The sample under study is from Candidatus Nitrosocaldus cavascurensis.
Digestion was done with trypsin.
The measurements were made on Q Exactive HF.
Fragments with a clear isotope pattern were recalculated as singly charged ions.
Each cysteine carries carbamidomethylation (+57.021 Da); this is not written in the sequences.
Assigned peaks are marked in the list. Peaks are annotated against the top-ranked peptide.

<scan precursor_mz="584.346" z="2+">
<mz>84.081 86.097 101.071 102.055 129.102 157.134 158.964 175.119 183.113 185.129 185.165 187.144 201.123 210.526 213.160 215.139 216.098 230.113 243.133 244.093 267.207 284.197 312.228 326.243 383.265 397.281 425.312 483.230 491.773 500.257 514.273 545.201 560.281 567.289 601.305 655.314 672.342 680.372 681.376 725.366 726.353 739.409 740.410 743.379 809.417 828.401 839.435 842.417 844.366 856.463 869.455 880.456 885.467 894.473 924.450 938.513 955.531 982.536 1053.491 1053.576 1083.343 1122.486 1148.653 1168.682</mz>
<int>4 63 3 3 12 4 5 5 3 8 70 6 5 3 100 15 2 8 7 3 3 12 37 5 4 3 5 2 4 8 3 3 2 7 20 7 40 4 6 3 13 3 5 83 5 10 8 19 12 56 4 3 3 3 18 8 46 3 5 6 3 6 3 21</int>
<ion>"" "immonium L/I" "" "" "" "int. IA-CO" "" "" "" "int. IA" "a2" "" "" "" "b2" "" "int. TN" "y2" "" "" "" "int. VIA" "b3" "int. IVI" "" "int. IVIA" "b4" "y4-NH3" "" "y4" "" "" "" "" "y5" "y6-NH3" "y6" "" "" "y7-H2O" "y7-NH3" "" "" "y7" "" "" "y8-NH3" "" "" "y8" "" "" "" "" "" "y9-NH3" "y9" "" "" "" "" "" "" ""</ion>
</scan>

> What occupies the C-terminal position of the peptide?
N, asparagine.

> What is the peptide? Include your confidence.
{"VIVIAATNRPN": 0.99}